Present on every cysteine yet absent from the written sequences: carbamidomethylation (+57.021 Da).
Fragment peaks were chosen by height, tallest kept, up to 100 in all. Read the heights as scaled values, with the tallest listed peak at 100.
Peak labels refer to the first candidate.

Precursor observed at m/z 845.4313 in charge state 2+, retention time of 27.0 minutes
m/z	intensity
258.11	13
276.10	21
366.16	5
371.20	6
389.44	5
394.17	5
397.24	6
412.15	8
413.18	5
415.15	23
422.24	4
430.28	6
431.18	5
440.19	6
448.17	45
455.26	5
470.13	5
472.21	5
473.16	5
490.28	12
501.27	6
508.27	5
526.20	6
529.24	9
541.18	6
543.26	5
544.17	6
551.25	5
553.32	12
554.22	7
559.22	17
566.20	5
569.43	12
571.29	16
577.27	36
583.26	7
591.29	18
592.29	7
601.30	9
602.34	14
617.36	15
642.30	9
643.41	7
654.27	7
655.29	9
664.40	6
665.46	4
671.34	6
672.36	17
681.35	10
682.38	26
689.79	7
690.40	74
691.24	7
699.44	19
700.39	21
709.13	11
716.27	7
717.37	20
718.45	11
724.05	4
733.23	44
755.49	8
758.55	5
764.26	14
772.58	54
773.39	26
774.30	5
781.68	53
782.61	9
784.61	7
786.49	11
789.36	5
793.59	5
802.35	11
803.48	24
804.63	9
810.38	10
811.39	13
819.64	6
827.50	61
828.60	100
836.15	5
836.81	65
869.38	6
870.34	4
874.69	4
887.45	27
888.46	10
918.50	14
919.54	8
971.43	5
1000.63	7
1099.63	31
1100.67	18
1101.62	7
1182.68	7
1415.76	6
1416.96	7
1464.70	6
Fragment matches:
490.28  y4
591.29  y5 +T
690.40  y6 +V
803.48  y7 +L
918.50  y8 +D
1464.70  y13
733.23  y13^2
781.68  y14^2 +P
501.27  b5
887.45  b8 +RDD
1000.63  b9 +L
1099.63  b10 +V
1415.76  b13 +TTN
258.11  y2-NH3
371.20  y3-H2O
472.21  y4-H2O
672.36  y6-H2O
786.49  y7-NH3
397.24  b4-NH3
869.38  b8-H2O
1182.68  b11-H2O
836.81  precursor-H2O^2
592.29  y5 isotope
691.24  y6 isotope
804.63  y7 isotope
888.46  b8 isotope
919.54  y8 isotope
1100.67  b10 isotope
Possible peptides:
1) KPGMSRDDLVTTNQK, 99%
PTMs: none
Molecular formula: C69H120N22O25S
Monoisotopic mass: 1688.8516 Da
Error: -2.1 ppm
Bonds covered: 9 of 14
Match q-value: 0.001
Precursor neutral mass: 1688.848 Da

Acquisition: The biological material was derived from Thermaerobacillus caldiproteolyticus. Sample conditions: strain: 1A02591; material: culture supernatant (secretome); medium: casein medium (0.3% casein, 0.2% yeast extract, artificial seawater, pH 7.5); time: 12 h growth at 55°C; extract: TCA/acetone precipitated proteins, trypsin digest; genome: JAEILW000000000. The protease used was trypsin. Instrument used: LTQ Orbitrap Elite. Fragmentation used: CID. MS2 resolution: low (0.5 m/z tolerance).